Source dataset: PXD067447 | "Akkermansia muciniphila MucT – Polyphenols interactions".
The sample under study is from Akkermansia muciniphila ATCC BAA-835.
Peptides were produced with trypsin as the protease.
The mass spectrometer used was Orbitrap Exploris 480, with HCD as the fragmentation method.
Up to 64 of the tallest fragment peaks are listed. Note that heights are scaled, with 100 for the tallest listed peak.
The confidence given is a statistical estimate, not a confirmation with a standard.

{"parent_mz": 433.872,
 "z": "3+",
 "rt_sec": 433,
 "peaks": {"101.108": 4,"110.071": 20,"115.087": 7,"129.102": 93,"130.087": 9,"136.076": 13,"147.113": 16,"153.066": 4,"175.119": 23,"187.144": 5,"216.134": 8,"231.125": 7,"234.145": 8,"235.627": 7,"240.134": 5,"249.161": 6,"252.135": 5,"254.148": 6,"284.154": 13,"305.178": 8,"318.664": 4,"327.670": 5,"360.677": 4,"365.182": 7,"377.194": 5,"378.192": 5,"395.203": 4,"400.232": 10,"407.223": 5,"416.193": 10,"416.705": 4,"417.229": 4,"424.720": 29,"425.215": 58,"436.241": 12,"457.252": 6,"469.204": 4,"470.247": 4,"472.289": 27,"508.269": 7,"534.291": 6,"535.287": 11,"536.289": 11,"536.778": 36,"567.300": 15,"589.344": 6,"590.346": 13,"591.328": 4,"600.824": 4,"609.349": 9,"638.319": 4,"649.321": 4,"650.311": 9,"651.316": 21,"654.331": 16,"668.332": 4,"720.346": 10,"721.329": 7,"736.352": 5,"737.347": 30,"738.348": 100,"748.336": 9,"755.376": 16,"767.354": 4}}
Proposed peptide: no confident match
Neutral mass: 1298.594 Da